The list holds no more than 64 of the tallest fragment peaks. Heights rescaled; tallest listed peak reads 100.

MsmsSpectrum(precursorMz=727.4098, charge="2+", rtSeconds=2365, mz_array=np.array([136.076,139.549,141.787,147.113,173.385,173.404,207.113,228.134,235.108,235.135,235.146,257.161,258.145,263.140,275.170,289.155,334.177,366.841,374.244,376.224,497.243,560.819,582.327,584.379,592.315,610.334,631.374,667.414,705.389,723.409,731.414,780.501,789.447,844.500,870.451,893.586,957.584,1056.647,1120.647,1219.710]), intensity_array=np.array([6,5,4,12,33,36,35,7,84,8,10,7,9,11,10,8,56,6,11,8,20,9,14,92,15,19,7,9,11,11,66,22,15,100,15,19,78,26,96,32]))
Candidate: SFVYLLM[+15.9949]PIVQK [99%]
Chemical formula: C70H112N14O17S | Cleavages seen: 9 of 11 | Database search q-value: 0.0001 | Protein's organism: Ferrimicrobium acidiphilum | Precursor neutral mass: 1452.805 Da | Order not shown by the fragments: S1-F2, P8-I9
Fragment annotation:
136.076 imm Y
147.113 y1
207.113 a2
228.134 int. VQ
235.108 b2
235.146 int. VY-28
257.161 y2-18
258.145 y2-17
263.140 int. VY
275.170 y2
334.177 b3
374.244 y3
376.224 int. VYL
497.243 b4
560.819 y9(2+)
582.327 a5
584.379 y5
592.315 b5-18
610.334 b5
667.414 y6-64
705.389 b6-18
723.409 b6
731.414 y6
780.501 y7-64
844.500 y7
870.451 b7
893.586 y8-64
957.584 y8
1056.647 y9-64
1120.647 y9
1219.710 y10

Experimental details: The biological material was derived from Ferrimicrobium acidiphilum DSM 19497. Cleavage enzyme: trypsin. Mass spectrometer: Orbitrap Fusion. Fragmentation method: HCD.